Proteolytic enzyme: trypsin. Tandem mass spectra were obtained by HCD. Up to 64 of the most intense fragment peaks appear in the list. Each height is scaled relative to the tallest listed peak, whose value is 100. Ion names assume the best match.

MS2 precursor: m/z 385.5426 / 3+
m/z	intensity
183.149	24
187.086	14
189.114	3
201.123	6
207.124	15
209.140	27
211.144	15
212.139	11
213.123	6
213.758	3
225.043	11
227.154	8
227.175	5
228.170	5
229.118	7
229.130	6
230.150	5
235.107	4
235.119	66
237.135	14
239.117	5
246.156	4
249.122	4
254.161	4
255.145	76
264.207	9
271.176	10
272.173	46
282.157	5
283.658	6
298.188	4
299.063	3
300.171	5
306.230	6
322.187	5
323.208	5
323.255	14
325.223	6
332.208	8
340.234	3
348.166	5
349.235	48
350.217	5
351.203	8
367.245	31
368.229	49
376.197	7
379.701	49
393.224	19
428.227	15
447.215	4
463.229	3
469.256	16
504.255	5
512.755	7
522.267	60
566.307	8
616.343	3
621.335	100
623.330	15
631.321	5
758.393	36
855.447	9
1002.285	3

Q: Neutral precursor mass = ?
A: With 1.00728 as the proton mass, (m/z − 1.00728) × 3 = 1153.606 Da.

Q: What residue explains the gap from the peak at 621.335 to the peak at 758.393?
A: Observed 137.058, residue mass 137.059, matched to histidine (H).

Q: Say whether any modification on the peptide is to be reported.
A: No, none to report.

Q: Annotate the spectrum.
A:
246.156 → y2 +AR
393.224 → y3 +F
522.267 → y4 +E
621.335 → y5 +V
758.393 → y6 +H
379.701 → y6^2
855.447 → y7 +P
428.227 → y7^2
300.171 → b2 +LW
229.130 → y2-17
376.197 → y3-17
504.255 → y4-18
512.755 → y8-17^2
282.157 → b2-18
272.173 → a2
463.229 → internal-PHVE

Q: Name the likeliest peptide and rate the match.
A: LWPHVEFAR, confident, 99%

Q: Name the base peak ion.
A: You are looking at y5 at m/z 621.335, which corresponds to the last 5 residues (VEFAR), charge 1+.